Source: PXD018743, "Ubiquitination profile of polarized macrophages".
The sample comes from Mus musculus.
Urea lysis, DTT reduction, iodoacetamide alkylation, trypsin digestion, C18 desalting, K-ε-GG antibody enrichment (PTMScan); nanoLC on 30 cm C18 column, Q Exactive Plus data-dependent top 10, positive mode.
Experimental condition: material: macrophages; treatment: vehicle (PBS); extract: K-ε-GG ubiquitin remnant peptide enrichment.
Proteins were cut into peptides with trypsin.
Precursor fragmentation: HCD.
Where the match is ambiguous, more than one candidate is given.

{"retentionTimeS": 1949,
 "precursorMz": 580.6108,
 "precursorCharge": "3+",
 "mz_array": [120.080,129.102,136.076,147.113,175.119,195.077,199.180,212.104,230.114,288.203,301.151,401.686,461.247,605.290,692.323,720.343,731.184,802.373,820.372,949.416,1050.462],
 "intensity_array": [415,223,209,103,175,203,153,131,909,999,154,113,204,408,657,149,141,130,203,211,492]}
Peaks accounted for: 175.119 [y1]; 288.203 [y2]; 605.290 [y5]; 692.323 [y6]; 820.372 [y7]; 949.416 [y8]; 1050.462 [y9]; 720.343 [y11 2+]; 230.114 [b2]; 301.151 [b3]; 802.373 [y7-H2O]; 401.686 [y7-H2O 2+]; 212.104 [b2-H2O]; 461.247 [AFK(gg) internal]; 120.080 [imm. F]
Proposed peptide: TQAFK(gg)TEQSSDDLR (secure)
Modified residues: a diglycine remnant of ubiquitin on K5
Molecular formula: C71H114N22O29
Calculated monoisotopic mass: 1738.8122 Da
Matched intensity: 84%
Bond coverage: 9 of 13
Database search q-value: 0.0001
Protein match: Intermembrane lipid transfer protein VPS13B (Vps13b, Q80TY5)
Location: 2263-2276
Observed mass: 1738.811 Da
Stretches of unproven order: T1-Q2, F4-K5, S10-D12